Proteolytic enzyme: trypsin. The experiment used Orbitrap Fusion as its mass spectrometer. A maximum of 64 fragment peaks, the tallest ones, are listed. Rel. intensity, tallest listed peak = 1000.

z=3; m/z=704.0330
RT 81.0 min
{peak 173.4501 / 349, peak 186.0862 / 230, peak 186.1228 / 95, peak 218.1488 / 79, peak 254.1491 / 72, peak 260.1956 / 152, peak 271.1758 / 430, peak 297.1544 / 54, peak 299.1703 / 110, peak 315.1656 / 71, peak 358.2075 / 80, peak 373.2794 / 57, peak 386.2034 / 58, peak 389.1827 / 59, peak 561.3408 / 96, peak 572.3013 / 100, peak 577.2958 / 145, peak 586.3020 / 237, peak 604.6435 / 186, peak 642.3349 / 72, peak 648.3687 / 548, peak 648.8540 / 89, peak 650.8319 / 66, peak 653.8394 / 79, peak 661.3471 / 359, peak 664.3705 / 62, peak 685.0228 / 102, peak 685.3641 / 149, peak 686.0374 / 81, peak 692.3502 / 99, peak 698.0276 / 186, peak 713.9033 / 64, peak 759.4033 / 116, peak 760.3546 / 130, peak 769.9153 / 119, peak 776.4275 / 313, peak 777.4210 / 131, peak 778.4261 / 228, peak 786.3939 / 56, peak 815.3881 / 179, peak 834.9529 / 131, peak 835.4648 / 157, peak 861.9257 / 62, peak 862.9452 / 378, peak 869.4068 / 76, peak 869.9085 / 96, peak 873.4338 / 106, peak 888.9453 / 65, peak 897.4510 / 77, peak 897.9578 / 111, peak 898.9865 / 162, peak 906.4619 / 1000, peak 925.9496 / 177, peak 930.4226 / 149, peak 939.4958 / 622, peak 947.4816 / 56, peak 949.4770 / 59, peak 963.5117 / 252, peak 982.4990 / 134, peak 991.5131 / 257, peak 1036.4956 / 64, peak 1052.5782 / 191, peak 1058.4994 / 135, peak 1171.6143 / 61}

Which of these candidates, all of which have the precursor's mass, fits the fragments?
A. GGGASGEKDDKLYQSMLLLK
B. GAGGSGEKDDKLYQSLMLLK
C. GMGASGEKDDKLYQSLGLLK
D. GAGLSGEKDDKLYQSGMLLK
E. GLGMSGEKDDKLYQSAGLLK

GAGLSGEKDDKLYQSGMLLK, listed as D.

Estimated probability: 0.99
Marked peaks: 186.09 b(3) | 260.20 y(2) | 271.18 a(4) | 297.15 internal GEK-H2O | 299.17 b(4) | 315.17 internal GEK | 358.21 a(5) | 373.28 y(3) | 386.20 b(5) | 389.18 internal SGML | 561.34 y(5) | 577.30 b(12)-H2O²⁺ | 586.30 b(12)²⁺ | 642.33 y(17)³⁺ | 648.37 y(6) | 661.35 y(18)³⁺ | 685.02 y(19)³⁺ | 698.03 parent-H2O³⁺ | 759.40 y(7)-NH3 | 769.92 y(13)²⁺ | 776.43 y(7) | 815.39 b(9) | 862.95 y(15)²⁺ | 869.41 b(17)²⁺ | 869.91 b(17)²⁺ iso1 | 897.45 y(16)-H2O²⁺ | 897.96 y(16)-NH3²⁺ | 906.46 y(16)²⁺ | 925.95 b(18)²⁺ | 930.42 b(10) | 939.50 y(8) | 982.50 b(19)²⁺ | 991.51 y(18)²⁺ | 1052.58 y(9) | 1058.50 b(11)